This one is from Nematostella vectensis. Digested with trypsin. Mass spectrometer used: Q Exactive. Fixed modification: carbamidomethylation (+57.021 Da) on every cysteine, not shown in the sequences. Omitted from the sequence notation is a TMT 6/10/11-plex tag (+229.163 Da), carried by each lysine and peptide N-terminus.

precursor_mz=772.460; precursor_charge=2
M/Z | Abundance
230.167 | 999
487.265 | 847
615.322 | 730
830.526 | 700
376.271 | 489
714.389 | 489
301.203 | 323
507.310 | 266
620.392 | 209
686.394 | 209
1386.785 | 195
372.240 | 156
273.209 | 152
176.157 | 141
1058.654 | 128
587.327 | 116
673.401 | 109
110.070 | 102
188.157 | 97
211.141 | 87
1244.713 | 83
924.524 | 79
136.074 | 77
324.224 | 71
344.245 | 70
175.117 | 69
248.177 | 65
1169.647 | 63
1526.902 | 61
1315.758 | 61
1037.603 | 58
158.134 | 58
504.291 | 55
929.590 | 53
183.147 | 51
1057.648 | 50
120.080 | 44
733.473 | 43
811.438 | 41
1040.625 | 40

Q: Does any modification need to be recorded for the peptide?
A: No, nothing to report.

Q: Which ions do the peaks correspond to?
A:
- int PL-CO, 183.15
- int PL, 211.14
- tag ion, 230.17
- a1, 273.21
- b1, 301.20
- int PLL, 324.22
- a2, 344.25
- b2, 372.24
- y1, 376.27
- b3, 487.27
- y2, 507.31
- a4, 587.33
- b4, 615.32
- y3, 620.39
- a5, 686.39
- b5, 714.39
- y4, 733.47
- b6, 811.44
- y5, 830.53
- b7, 924.52
- y6, 929.59
- b8, 1037.60
- y7-NH3, 1040.63
- y7, 1057.65

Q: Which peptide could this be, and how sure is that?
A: AADQVPLLMK, 0.99

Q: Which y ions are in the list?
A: y1, y2, y3, y4, y5, y6 and y7.

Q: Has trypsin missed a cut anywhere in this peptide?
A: No site was missed.

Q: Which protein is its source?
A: Vacuolar protein sorting-associated protein 16 homolog (NEMVEDRAFT_v1g228040, A7RHU4), residues 523 to 532.

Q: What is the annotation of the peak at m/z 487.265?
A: The peak at m/z 487.265 belongs to b3, i.e. the first 3 residues (AAD), charge 1+.